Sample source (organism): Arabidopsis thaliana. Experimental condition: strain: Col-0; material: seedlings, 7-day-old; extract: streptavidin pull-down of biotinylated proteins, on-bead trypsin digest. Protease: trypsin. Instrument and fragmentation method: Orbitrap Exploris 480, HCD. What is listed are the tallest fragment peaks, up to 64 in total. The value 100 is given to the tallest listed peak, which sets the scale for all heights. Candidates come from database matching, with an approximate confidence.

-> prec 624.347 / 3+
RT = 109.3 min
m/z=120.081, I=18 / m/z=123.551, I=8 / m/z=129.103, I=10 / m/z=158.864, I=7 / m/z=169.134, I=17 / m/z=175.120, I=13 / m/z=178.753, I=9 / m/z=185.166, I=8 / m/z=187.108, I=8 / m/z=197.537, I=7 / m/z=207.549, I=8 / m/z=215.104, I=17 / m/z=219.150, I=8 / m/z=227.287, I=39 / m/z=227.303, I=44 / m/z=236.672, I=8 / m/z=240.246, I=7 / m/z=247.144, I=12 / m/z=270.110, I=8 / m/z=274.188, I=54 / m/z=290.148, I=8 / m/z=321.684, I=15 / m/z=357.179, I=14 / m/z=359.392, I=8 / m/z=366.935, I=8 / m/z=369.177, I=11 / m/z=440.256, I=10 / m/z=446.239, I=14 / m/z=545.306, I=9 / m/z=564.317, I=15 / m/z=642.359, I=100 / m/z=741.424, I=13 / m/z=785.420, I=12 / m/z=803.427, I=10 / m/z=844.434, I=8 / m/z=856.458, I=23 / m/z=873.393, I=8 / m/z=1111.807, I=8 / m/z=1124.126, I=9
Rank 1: VFIQDLSLVDVPVGDVR 99%
Elemental formula: C85H139N21O26
Calculated mass: 1870.0200 Da
Bonds covered: 9 of 16
Neutral mass: 1870.019 Da
Fragment annotation: 642.36 [y6] | 274.19 [y2] | 856.46 [y8] | 120.08 [imm. F] | 215.10 [int(VD)] | 321.68 [y6++] | 357.18 [int(IQD)] | 446.24 [y4] | 175.12 [y1] | 741.42 [y7] | 785.42 [b7-H2O] | 247.14 [b2] | 369.18 [int(PVGD)] | 803.43 [b7] | 545.31 [y5] | 187.11 [int(VD-CO)] | 219.15 [a2]